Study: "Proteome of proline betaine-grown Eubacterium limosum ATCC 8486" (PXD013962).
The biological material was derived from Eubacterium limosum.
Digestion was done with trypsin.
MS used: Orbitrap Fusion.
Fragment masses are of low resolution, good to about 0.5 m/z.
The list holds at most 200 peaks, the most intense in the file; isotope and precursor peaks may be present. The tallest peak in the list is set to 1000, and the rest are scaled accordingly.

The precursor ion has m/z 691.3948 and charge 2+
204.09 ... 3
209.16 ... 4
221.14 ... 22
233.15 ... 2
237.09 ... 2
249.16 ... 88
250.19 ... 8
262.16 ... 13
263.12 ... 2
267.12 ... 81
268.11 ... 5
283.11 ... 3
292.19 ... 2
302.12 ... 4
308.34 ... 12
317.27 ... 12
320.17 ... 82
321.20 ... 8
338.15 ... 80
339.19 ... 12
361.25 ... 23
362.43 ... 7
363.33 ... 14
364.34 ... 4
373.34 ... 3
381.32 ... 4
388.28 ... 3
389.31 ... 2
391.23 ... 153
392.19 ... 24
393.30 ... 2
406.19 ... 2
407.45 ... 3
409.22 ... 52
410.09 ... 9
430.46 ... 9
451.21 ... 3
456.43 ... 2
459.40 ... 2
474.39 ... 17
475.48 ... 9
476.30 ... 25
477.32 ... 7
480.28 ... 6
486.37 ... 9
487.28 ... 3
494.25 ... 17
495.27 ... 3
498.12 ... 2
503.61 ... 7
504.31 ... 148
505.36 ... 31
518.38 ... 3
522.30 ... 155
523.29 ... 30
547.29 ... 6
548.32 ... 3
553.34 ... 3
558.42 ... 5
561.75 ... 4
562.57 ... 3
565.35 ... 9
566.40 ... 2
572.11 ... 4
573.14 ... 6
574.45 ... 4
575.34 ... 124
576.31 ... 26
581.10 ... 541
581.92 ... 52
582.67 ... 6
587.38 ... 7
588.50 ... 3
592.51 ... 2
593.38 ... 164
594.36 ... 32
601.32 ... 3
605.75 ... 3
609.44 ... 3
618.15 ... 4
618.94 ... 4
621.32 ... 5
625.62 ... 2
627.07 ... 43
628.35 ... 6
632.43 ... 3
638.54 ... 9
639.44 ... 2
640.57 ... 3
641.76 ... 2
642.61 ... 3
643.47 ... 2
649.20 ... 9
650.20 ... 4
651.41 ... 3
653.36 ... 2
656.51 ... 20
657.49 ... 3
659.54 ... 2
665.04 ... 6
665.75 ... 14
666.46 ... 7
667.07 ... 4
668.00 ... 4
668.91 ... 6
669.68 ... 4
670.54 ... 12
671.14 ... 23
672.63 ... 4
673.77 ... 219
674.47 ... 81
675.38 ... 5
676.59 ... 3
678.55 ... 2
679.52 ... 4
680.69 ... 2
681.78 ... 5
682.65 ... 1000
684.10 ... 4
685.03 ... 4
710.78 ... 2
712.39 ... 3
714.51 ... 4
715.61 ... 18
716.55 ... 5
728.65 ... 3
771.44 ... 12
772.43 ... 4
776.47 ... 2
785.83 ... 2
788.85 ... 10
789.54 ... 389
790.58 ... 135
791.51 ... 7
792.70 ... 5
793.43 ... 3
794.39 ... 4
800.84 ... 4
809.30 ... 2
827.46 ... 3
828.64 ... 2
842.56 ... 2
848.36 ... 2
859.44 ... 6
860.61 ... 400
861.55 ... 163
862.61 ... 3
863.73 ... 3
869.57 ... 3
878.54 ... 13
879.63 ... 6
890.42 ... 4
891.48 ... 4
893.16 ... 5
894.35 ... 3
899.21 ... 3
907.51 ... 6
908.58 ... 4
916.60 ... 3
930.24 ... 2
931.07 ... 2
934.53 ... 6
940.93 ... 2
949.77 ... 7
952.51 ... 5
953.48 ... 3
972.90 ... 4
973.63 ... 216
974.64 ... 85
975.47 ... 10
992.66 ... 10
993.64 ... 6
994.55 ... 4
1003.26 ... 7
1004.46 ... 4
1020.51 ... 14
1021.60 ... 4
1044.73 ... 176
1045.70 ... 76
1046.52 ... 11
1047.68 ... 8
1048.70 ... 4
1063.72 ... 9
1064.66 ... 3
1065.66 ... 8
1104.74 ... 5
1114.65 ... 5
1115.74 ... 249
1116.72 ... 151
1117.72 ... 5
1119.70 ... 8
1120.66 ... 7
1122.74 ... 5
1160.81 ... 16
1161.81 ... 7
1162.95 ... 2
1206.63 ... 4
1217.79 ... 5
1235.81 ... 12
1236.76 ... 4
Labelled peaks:
ion	m/z
precursor-H2O++	682.65
y8	860.61
y7	789.54
y11	1115.74
y9	973.63
y10	1044.73
y5 or b6	593.38
y8 isotope	861.55
b5	522.30
b4-H2O	391.23
y11 isotope	1116.72
b5-H2O	504.31
y7 isotope	790.58
b6-H2O	575.34
b2-H2O	249.16
y9 isotope	974.64
b3-H2O	320.17
b2	267.12
y6-H2O	674.47
b3	338.15
y10 isotope	1045.70
b4	409.22
y12++	627.07
b5-H2O isotope	505.36
b5 isotope	523.29
b4 isotope	410.09
y6-H2O isotope	675.38
Possible identities:
* EHAALAPVYLGIK, 99%
Mods: none | Elemental formula: C65H104N16O17 | Monoisotopic mass: 1380.7765 Da | Share of listed intensity explained: 70% | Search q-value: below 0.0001 | Precursor neutral mass: 1380.775 Da | Order not fixed by the main ion series: P7-K13